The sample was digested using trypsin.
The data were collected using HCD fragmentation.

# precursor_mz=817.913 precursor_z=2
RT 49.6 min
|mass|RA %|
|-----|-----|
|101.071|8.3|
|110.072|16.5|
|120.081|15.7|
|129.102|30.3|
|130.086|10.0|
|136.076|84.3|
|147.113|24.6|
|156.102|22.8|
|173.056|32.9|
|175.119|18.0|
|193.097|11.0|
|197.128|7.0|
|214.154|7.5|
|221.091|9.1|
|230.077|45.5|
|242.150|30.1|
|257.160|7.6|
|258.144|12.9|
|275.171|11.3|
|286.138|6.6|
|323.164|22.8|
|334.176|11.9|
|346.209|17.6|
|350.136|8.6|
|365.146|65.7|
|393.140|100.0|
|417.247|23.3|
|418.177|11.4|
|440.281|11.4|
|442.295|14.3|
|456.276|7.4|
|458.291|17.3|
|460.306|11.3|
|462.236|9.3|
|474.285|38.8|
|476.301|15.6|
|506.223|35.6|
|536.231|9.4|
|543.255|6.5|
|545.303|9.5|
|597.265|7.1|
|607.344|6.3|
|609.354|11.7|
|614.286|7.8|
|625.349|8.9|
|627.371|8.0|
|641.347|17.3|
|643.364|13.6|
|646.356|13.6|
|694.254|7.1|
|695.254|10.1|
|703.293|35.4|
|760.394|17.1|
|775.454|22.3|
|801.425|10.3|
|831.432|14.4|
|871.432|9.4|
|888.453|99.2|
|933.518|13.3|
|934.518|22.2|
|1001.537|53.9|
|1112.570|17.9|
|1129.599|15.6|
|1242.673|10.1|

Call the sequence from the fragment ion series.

Precursor m/z 817.913 at 2+ works out to 1633.811 Da neutral mass.

y series from the C-terminal end, starting value H2O + H+ (19.018):
y1 147.113: +128.095 = K
y2 275.171: +128.058 = Q
y3 346.209: +71.038 = A
y4 417.247: +71.038 = A
y5 545.303: +128.056 = Q
y6 646.356: +101.053 = T
y7 760.394: +114.038 = N
y8 831.432: +71.038 = A
y9 888.453: +57.021 = G
y10 1001.537: +113.084 = L/I
y11 1129.599: +128.062 = Q
y12 1242.673: +113.074 = L/I
MH+ exceeds the last y ion by 392.15, corresponding to an unassigned stretch

b ions, from the N-terminus, starting at a proton (1.007):
b(n) 173.056: +172.049 = perhaps D + G (order unknown)
b(n) 230.077: +57.021 = G
b(n) 393.140: +163.063 = Y
b(n) 506.223: +113.083 = L/I

That gives {172.049}GYLQLGANTQAAQK; these steps do not settle the rest. Each L may be isoleucine.

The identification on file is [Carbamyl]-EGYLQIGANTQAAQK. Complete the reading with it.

172.049 = [Carbamyl]-E (calculated 172.048)
Peptide mass: 1633.806 Da (calculated).

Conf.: confident, 99%
Explained peaks:
* 393.14 = b3
* 888.45 = y9
* 136.08 = imm Y
* 365.15 = a3
* 1001.54 = y10
* 230.08 = b2
* 506.22 = b4
* 173.06 = b1
* 129.10 = y1-H2O
* 242.15 = LQ internal
* 147.11 = y1
* 417.25 = y4
* 1112.57 = y11-NH3
* 346.21 = y3
* 760.39 = y7
* 1129.60 = y11
* 831.43 = y8
* 646.36 = y6
* 258.14 = y2-NH3
* 334.18 = GYL internal
* 275.17 = y2
* 193.10 = GY-CO internal
* 1242.67 = y12
* 130.09 = y1-NH3
* 545.30 = y5
* 871.43 = y9-NH3
* 462.24 = GYLQ internal
* 221.09 = GY internal
* 101.07 = imm Q
* 257.16 = y2-H2O
* 214.15 = LQ-CO internal